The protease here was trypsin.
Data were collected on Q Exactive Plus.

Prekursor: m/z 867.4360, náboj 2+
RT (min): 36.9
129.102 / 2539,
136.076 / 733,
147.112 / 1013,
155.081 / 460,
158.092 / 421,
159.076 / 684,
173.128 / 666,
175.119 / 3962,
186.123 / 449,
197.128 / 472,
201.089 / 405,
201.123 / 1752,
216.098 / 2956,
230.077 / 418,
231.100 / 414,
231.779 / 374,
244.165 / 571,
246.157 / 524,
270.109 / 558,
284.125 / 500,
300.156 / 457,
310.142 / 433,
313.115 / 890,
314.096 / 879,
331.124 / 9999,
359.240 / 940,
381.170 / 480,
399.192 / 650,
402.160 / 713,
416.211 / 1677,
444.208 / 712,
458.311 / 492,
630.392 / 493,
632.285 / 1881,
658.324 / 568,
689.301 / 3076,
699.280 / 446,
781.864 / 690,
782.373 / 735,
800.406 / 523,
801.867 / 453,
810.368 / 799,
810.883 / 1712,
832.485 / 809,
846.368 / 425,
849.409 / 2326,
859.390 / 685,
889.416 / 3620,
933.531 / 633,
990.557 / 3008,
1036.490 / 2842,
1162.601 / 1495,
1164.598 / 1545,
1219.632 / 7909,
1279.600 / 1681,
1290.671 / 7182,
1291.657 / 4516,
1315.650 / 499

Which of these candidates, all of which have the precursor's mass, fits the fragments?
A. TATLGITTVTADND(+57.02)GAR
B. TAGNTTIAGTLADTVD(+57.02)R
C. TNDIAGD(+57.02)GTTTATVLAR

The peptide is TNDIAGD(+57.02)GTTTATVLAR (C). The matched b and y ions number 2 for A, 1 for B and 14 for C.

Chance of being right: 90%
Peaks accounted for: 175.12 y1 | 246.16 y2 | 359.24 y3 | 458.31 y4 | 630.39 y6 | 832.49 y8 | 933.53 y9 | 990.56 y10 | 1162.60 y11 | 1219.63 y12 | 1290.67 y13 | 216.10 b2 | 331.12 b3 | 444.21 b4 | 158.09 y1-NH3 | 313.12 b3-H2O | 314.10 b3-NH3 | 416.21 a4 | 159.08 int(GT) | 173.13 int(TV-CO) | 201.12 int(TV) | 230.08 int(ND) | 300.16 int(DIA)